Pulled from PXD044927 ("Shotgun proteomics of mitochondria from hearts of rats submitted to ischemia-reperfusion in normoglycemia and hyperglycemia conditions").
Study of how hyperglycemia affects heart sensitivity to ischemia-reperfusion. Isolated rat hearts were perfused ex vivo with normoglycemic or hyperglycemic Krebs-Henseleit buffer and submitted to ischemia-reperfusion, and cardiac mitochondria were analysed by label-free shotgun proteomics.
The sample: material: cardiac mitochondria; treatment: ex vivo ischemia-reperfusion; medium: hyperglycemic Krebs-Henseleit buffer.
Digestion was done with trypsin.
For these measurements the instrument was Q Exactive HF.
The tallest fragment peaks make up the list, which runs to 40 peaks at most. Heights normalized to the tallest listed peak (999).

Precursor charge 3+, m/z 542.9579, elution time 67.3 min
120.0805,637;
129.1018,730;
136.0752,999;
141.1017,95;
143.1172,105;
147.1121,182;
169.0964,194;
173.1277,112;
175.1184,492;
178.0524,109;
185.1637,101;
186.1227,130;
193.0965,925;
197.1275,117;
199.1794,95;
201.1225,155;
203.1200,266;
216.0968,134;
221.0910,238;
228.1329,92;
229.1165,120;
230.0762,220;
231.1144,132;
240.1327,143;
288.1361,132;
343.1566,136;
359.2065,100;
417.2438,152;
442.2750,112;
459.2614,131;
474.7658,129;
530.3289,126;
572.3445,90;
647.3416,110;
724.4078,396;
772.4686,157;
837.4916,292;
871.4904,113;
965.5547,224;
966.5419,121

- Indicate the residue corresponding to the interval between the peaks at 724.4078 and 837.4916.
  With a residue mass of 113.0841, leucine or isoleucine (L/I) matches the gap of 113.0838.

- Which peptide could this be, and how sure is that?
  1) GYLDNVQLGHILER	secure, 99%

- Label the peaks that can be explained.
  136.0752 [immonium Y], 175.1184 [y1], 193.0965 [a2], 201.1225 [int(LD-CO)], 221.0910 [b2], 228.1329 [int(VQ)], 229.1165 [int(LD)], 230.0762 [int(DN)], 417.2438 [y3], 474.7658 [y8-NH3^2], 530.3289 [y4], 647.3416 [y11^2], 724.4078 [y6], 837.4916 [y7], 965.5547 [y8]

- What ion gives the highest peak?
  m/z 136.0752 is immonium Y: the immonium ion of tyrosine.